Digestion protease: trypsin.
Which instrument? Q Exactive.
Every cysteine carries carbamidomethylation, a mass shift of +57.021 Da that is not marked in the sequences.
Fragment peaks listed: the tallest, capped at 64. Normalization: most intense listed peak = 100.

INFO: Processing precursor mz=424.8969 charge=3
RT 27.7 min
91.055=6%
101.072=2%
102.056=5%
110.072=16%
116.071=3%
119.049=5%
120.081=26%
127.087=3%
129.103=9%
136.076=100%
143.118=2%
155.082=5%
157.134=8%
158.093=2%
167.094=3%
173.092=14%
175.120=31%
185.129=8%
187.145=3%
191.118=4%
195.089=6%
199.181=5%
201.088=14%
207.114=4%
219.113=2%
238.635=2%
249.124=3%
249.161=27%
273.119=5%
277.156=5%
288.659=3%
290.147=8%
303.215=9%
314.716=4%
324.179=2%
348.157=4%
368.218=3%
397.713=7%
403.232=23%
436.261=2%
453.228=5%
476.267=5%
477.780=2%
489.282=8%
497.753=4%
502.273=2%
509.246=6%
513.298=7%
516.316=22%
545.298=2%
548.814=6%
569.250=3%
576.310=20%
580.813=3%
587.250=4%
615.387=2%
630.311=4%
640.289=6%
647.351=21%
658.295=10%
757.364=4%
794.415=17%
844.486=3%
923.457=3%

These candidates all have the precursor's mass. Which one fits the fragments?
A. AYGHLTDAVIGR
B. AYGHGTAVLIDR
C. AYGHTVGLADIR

Answer: B
b and y ions that find a matching peak: 2 for A, 8 for B and 3 for C.

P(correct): 90%
Marked peaks: {"110.07": "Imm-H", "136.08": "Imm-Y", "155.08": "internal-TA-H2O", "158.09": "y1-NH3", "167.09": "internal-GH-CO", "173.09": "internal-TA", "175.12": "y1", "195.09": "internal-GH", "207.11": "a2", "273.12": "y2-NH3", "290.15": "y2", "403.23": "y3", "516.32": "y4", "569.25": "b6-H2O", "615.39": "y5", "640.29": "b7-H2O", "658.30": "b7", "757.36": "b8", "844.49": "y8"}
Probable second peptide in the scan: YLAEFASGEKR (3+, m/z 424.22): b2 277.16, y2 303.22, y4 489.28, y5 576.31, y6 647.35, y7 794.42, y8 923.46